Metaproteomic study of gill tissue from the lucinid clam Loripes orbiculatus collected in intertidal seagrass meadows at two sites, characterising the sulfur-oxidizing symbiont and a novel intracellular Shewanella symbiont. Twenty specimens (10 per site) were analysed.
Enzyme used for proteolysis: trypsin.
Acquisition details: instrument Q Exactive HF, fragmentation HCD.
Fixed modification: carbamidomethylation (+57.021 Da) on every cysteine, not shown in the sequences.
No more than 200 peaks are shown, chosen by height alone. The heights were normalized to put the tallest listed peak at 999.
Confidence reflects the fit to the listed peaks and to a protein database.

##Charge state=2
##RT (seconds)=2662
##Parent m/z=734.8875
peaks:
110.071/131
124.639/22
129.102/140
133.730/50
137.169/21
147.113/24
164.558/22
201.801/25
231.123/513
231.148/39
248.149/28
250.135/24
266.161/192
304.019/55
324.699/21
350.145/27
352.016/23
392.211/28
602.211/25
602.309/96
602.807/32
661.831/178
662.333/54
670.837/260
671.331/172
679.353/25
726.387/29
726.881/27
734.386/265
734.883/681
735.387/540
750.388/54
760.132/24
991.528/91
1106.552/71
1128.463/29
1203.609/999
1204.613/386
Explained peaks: 679.35 [y6] | 750.39 [y7] | 991.53 [y9] | 1106.55 [y10] | 1203.61 [y11] | 602.31 [y11 2+] | 670.84 [y12 2+] | 266.16 [b2] | 661.83 [y12-H2O 2+] | 248.15 [b2-H2O] | 734.88 [precursor 2+] | 350.15 [internal HPD] | 110.07 [H immonium] | 602.81 [y11 2+ isotope] | 662.33 [y12-H2O 2+ isotope] | 735.39 [precursor 2+ isotope] | 1204.61 [y11 isotope]
Call: KHPDQIANVYAGR
Confidence in the match: high, 99%
Modified residues: none
Formula: C64H101N21O19
Calculated mass: 1467.7583 Da
Cleavages seen: 6 of 12
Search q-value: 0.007